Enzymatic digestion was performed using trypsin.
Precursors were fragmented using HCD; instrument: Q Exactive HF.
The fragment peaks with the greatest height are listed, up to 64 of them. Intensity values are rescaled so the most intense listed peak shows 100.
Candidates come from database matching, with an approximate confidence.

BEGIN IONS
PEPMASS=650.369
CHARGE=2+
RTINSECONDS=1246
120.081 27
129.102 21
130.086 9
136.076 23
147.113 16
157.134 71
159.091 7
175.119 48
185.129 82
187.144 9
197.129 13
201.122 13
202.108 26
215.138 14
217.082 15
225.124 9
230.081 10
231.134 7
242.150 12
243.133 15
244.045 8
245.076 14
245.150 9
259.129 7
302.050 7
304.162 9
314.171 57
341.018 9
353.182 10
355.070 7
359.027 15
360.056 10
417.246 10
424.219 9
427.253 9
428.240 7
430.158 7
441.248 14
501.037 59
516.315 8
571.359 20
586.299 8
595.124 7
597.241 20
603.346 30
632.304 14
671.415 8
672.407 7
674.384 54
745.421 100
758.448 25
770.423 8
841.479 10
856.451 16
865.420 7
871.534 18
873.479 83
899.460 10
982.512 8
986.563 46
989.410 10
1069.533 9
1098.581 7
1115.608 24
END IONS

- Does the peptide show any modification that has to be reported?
  No modification to report.

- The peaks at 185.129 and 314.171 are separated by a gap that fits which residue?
  The two peaks differ by 129.042; this matches glutamate (E), residue mass 129.043.

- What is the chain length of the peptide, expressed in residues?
  12 amino acid residues.

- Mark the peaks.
    157.13 a2
  175.12 y1
  185.13 b2
  215.14 internal LE-CO
  225.12 internal LE-H2O
  242.15 internal LQ
  243.13 internal LE
  304.16 y2
  314.17 b3
  417.25 y3
  427.25 b4
  428.24 y8-H2O++
  516.32 y4
  603.35 y5
  674.38 y6
  745.42 y7
  856.45 y8-NH3
  873.48 y8
  986.56 y9
  1098.58 y10-NH3
  1115.61 y10

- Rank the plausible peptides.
  ALELQAASVLER (almost certain, 99%)

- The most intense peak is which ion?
  m/z 745.421 corresponds to y7, i.e. the last 7 residues (AASVLER), charge 1+.

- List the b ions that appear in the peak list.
  b2, b3 and b4.